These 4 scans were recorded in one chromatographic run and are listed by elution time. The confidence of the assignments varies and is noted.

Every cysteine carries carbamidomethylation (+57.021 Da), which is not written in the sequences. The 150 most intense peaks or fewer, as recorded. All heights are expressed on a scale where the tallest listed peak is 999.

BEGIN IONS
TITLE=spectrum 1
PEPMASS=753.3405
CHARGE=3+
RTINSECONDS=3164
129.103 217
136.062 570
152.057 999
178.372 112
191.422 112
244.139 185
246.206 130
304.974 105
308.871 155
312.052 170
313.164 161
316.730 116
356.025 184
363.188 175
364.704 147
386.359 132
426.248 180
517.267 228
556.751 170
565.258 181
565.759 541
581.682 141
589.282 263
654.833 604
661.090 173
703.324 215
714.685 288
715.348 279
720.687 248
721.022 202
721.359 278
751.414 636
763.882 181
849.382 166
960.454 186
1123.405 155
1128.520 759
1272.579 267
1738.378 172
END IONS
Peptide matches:
1. RSS(ph)LPLDHGSPAQENPESEK (65%)
2. RS(ph)SLPLDHGSPAQENPESEK (25%)
Protein match: DENN domain-containing protein 4C (DENND4C, Q5VZ89)
Fragment assignments (best match):
363.19 → y3
589.28 → y5
703.32 → y6
1128.52 → y10
1272.58 → y12
244.14 → b2
849.38 → b7
565.76 → b10 2+
129.10 → y1-H2O
313.16 → b3-H3PO4
426.25 → b4-H3PO4
751.41 → b7-H3PO4
556.75 → b10-H2O 2+
720.69 → precursor-H3PO4 3+
721.02 → precursor-H3PO4 3+ M+1
721.36 → precursor-H3PO4 3+ M+2

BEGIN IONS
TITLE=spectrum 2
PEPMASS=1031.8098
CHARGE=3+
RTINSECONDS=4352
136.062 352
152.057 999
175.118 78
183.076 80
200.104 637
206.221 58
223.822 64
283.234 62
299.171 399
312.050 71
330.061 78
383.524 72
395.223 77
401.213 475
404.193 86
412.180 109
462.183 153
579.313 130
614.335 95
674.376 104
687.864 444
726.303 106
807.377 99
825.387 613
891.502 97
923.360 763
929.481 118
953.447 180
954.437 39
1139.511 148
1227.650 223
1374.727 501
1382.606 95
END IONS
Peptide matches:
1. AQVLATIHGHAGAFPAAGDAGEGAPGGGSS(ph)PER (80%)
2. AQVLATIHGHAGAFPAAGDAGEGAPGGGS(ph)SPER (10%)
Protein match: Proline and serine-rich protein 2 (PROSER2, Q86WR7)
Fragment assignments (best match):
175.12 → y1
401.21 → y3
923.36 → y9
462.18 → y9 2+
200.10 → b2
299.17 → b3
891.50 → b9
1227.65 → b13
614.34 → b13 2+
1374.73 → b14
687.86 → b14 2+
825.39 → y9-H3PO4
953.45 → y11-H3PO4
1139.51 → y13-H3PO4
183.08 → b2-NH3
395.22 → b4-NH3
412.18 → internal-PAAGD

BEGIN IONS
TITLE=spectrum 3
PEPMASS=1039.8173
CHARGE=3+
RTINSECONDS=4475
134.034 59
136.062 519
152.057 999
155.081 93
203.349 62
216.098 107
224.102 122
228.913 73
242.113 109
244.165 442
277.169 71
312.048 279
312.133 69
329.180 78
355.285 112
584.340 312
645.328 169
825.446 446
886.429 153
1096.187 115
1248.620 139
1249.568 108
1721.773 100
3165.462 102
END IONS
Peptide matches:
1. TNLTSQSSTTNLPGSPGSPGS(ph)PGSPGSPGSVPK (25%)
2. TNLTSQSSTTNLPGSPGSPGSPGS(ph)PGSPGSVPK (20%)
3. TNLTSQSSTTNLPGSPGS(ph)PGSPGSPGSPGSVPK (10%)
4. none of these (45%)
Fragment assignments (best match):
244.17 → y2
584.34 → y6
825.45 → y9
216.10 → b2
329.18 → b3
645.33 → b6
1248.62 → b12
886.43 → y21-H3PO4 2+
224.10 → internal-PGS-H2O
242.11 → internal-PGS

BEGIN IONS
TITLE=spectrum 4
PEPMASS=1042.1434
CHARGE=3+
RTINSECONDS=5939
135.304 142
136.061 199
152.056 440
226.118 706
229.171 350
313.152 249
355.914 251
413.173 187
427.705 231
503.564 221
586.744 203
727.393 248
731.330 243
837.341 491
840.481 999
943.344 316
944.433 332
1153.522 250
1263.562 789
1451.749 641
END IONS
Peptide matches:
1. KPSLVSDLPWEGAAPQSPSFSGSEDSGS(ph)PK (40%)
2. KPSLVSDLPWEGAAPQSPSFSGSEDS(ph)GSPK (10%)
3. KPSLVSDLPWEGAAPQSPSFSGS(ph)EDSGSPK (5%)
4. none of these (45%)
Fragment assignments (best match):
943.34 → y9
837.34 → y16 2+
727.39 → b7
840.48 → b8
1451.75 → b14
1263.56 → y13-H3PO4
226.12 → internal-PQ
313.15 → internal-PQS

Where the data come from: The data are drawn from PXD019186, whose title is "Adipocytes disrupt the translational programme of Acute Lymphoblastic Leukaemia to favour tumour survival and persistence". The sample comes from Homo sapiens. Experimental condition: strain: Nalm-6; material: leukaemia cells isolated from co-culture; health: acute lymphoblastic leukaemia; medium: RPMI 1640 with 10% FBS; extract: phosphopeptides (TiO2 enrichment). The digesting enzyme was trypsin. Source instrument: Q Exactive.